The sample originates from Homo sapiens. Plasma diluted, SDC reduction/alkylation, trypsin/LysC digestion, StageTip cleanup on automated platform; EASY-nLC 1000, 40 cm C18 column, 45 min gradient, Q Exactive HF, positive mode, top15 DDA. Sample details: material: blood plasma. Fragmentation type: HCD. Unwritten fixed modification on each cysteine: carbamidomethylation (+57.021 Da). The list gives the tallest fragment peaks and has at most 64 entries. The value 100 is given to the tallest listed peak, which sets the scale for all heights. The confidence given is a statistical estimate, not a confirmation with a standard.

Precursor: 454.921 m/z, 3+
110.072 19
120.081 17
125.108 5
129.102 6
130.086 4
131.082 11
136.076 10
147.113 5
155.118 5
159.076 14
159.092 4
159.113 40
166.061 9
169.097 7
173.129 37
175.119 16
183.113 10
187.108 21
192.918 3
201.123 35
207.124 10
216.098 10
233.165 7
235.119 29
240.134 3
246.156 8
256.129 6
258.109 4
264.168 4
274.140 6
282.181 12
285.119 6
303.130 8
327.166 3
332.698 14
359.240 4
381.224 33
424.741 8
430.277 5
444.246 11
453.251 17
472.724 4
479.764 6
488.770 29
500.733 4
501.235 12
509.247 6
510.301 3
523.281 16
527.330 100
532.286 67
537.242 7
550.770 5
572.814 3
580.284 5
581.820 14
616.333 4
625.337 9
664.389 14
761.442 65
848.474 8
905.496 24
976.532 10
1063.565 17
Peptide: LSVSAGSPHPAIAR
Confidence in the match: very high
Also possible: none
Formula: C59H99N19O18
Calculated mass: 1361.7415 Da
Matched intensity: 85%
Bond coverage: 13 of 13
Observed mass: 1361.741 Da
Order taken from the database: none
Fragment annotation:
110.072 19 immonium H
120.081 17 unassigned
125.108 5 unassigned
129.102 6 unassigned
130.086 4 unassigned
131.082 11 internal-SA-CO
136.076 10 unassigned
147.113 5 unassigned
155.118 5 unassigned
159.076 14 internal-SA
159.092 4 unassigned
159.113 40 internal-SV-CO
166.061 9 unassigned
169.097 7 internal-PA
173.129 37 a2
175.119 16 y1
183.113 10 b2-H2O
187.108 21 internal-SV
192.918 3 unassigned
201.123 35 b2
207.124 10 internal-PH-CO
216.098 10 internal-SAG
233.165 7 unassigned
235.119 29 internal-PH
240.134 3 unassigned
246.156 8 y2
256.129 6 internal-SVS-H2O
258.109 4 unassigned
264.168 4 y5(2+)
274.140 6 internal-SVS
282.181 12 b3-H2O
285.119 6 unassigned
303.130 8 internal-SAGS
327.166 3 unassigned
332.698 14 y6(2+)
359.240 4 y3
381.224 33 y7(2+)
424.741 8 y8(2+)
430.277 5 y4
444.246 11 y9-H2O(2+)
453.251 17 y9(2+)
472.724 4 unassigned
479.764 6 y10-H2O(2+)
488.770 29 y10(2+)
500.733 4 unassigned
501.235 12 unassigned
509.247 6 unassigned
510.301 3 y5-NH3
523.281 16 y11-H2O(2+)
527.330 100 y5
532.286 67 y11(2+)
537.242 7 unassigned
550.770 5 unassigned
572.814 3 y12-H2O(2+)
580.284 5 unassigned
581.820 14 y12(2+)
616.333 4 y13-H2O(2+)
625.337 9 y13(2+)
664.389 14 y6
761.442 65 y7
848.474 8 y8
905.496 24 y9
976.532 10 y10
1063.565 17 y11